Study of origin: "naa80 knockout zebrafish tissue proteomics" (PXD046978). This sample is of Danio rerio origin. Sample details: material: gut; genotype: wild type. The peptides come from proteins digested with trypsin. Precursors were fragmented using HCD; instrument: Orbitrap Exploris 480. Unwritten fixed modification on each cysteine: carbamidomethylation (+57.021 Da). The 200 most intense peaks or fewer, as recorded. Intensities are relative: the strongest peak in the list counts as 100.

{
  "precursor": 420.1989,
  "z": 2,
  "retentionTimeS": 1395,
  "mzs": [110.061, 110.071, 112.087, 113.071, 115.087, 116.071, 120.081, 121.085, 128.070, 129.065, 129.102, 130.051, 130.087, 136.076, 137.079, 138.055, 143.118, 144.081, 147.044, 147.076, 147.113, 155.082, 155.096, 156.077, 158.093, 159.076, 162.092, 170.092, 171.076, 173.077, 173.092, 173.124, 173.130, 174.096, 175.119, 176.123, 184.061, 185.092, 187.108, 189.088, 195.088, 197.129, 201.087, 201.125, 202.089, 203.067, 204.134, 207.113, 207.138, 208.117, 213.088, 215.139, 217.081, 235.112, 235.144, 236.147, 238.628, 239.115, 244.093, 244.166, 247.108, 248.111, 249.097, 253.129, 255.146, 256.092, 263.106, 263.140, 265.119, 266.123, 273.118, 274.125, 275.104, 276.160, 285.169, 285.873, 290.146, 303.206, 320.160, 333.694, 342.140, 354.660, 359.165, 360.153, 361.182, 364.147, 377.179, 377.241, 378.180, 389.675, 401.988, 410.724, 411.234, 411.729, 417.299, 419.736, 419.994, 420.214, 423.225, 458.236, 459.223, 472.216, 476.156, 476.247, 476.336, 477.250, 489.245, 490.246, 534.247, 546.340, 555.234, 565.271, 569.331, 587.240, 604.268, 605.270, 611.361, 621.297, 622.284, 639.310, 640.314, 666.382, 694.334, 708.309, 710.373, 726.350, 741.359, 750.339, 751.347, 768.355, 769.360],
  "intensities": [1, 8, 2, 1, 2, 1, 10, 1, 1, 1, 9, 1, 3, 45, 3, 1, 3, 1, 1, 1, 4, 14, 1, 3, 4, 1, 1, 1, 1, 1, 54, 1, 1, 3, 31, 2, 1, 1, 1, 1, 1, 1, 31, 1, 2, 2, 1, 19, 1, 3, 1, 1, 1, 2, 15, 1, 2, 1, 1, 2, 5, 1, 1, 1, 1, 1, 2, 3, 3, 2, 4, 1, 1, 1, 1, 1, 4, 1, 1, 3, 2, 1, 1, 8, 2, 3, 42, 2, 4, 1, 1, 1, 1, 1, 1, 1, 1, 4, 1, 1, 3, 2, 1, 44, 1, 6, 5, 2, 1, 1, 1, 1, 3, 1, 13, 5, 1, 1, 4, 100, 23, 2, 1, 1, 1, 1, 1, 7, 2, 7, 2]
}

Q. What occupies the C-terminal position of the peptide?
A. Arginine, written R.

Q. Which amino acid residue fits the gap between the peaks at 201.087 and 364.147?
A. The two peaks differ by 163.060; this matches tyrosine (Y), residue mass 163.063.

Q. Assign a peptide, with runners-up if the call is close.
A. AEYVSDR (confidence 99%)

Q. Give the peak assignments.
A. y5+ (639.310); a2+ (173.092); imm(Y) (136.076); y4+ (476.247); y3+ (377.179); y1+ (175.119); b2+ (201.087); y5+ 13C (640.314); internal-YV-CO (235.144); y3-NH3+ (360.153); y6+ (768.355); y6-H2O+ (750.339); y4+ 13C (477.250); y1-NH3+ (158.093); y5-NH3+ (622.284); y2+ (290.146); y2-NH3+ (273.118); y3+ 13C (378.180); b3+ (364.147); internal-YV (263.140); imm(Y) 13C (137.079); a2+ 13C (174.096); y4-NH3+ (459.223); y6-H2O+ 13C (751.347); imm(R-NH3) (112.087); internal-SD (203.067); y1+ 13C (176.123); y4++ (238.628); b2+ 13C (202.089); y6+ 13C (769.360); internal-VS (187.108); y5-H2O+ (621.297); y3-H2O+ (359.165); y2-NH3+ 13C (274.125); y4-H2O+ (458.236); internal-YV-CO 13C (236.147); y5++ (320.160)